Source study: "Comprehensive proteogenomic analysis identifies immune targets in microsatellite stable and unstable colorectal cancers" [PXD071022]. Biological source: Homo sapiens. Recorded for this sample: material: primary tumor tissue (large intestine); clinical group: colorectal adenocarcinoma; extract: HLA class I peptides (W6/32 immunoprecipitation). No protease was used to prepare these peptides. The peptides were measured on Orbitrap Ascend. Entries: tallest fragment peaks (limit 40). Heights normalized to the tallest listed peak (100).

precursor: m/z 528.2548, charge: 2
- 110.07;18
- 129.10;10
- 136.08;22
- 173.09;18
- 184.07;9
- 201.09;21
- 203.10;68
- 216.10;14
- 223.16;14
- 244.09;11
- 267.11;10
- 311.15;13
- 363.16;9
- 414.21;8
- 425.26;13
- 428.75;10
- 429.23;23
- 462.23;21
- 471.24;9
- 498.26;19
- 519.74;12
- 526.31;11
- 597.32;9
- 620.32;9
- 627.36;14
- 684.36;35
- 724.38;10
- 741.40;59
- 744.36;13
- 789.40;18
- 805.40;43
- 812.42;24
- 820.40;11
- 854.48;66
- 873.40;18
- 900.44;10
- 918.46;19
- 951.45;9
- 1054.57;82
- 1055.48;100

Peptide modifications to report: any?
No.

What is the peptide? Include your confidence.
NEQSVWRH
Reliability: near certain, 99%

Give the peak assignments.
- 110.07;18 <immonium H>
- 129.10;10 <n/a>
- 136.08;22 <n/a>
- 173.09;18 <n/a>
- 184.07;9 <n/a>
- 201.09;21 <n/a>
- 203.10;68 <n/a>
- 216.10;14 <a2>
- 223.16;14 <n/a>
- 244.09;11 <b2>
- 267.11;10 <n/a>
- 311.15;13 <n/a>
- 363.16;9 <n/a>
- 414.21;8 <n/a>
- 425.26;13 <n/a>
- 428.75;10 <n/a>
- 429.23;23 <n/a>
- 462.23;21 <y7-18^2+>
- 471.24;9 <n/a>
- 498.26;19 <y3>
- 519.74;12 <p-17^2+>
- 526.31;11 <n/a>
- 597.32;9 <y4>
- 620.32;9 <n/a>
- 627.36;14 <n/a>
- 684.36;35 <y5>
- 724.38;10 <n/a>
- 741.40;59 <n/a>
- 744.36;13 <n/a>
- 789.40;18 <n/a>
- 805.40;43 <n/a>
- 812.42;24 <y6>
- 820.40;11 <n/a>
- 854.48;66 <n/a>
- 873.40;18 <n/a>
- 900.44;10 <b7>
- 918.46;19 <n/a>
- 951.45;9 <n/a>
- 1054.57;82 <n/a>
- 1055.48;100 <n/a>

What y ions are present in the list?
y3, y4, y5 and y6.

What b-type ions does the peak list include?
b2 and b7.

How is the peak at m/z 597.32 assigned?
Identity of m/z 597.32: y4 - the last 4 residues (VWRH), charge 1+.